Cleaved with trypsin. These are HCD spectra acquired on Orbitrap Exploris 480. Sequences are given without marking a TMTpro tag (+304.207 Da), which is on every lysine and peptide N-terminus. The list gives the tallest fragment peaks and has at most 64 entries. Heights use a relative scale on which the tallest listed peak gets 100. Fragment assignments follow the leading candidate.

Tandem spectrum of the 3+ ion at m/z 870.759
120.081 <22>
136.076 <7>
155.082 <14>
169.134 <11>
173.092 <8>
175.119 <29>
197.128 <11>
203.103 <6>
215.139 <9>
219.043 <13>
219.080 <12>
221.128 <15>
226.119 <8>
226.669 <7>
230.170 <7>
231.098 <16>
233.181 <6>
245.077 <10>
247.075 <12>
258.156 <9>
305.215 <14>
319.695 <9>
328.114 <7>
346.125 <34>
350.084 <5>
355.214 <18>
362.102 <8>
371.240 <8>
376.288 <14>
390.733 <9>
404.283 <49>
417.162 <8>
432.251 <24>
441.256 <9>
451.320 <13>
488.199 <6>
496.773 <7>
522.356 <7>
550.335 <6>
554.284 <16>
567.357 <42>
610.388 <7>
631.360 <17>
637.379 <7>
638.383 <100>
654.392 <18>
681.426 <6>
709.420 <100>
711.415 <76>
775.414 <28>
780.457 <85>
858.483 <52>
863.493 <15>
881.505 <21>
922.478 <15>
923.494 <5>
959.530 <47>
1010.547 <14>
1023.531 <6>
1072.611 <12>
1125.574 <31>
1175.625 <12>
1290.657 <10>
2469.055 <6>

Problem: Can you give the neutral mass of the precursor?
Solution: 2609.255 Da, which is the difference m/z − 1.00728 multiplied by 3.

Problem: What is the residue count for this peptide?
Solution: It contains 21 residues.

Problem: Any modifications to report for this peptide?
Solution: Yes. Mods: oxidation on M20.

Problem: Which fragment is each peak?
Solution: 175.119 y1 +R, 631.360 y5, 775.414 y7 +GS, 922.478 y8 +F, 1023.531 y9 +T, 404.283 b1 +V, 638.383 b3 +YA, 709.420 b4 +A, 780.457 b5 +A, 881.505 b6 +T, 1010.547 b7 +E, 1125.574 b8 +D, 258.156 y2-CH4SO, 371.240 y3-CH4SO, 567.357 y5-CH4SO, 654.392 y6-CH4SO, 711.415 y7-CH4SO, 858.483 y8-CH4SO, 959.530 y9-CH4SO, 1072.611 y10-CH4SO, 1175.625 y11-CH4SO, 1290.657 y12-CH4SO, 863.493 b6-H2O, 376.288 a1, 610.388 a3, 681.426 a4, 155.082 int AT-H2O, 169.134 int PV-CO, 173.092 int AT, 197.128 int PV, 203.103 int TE-CO, 215.139 int LT, 219.043 int DC, 219.080 int DM-CO, 231.098 int TE, 245.077 int ED, 247.075 int DM, 328.114 int TED-H2O, 346.125 int TED, 350.084 int MDC, 362.102 int DMD, 417.162 int ATED, 120.081 imm(F), 136.076 imm(Y), 305.215 cleaved tag

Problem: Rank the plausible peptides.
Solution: VYAAATEDMDCLTFGSPVLM[Oxidation]R
ID confidence: 99%
Competing matches: none in contention

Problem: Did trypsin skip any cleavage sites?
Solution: Missed cleavages: none.

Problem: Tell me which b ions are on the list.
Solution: b1, b3, b4, b5, b6, b7 and b8.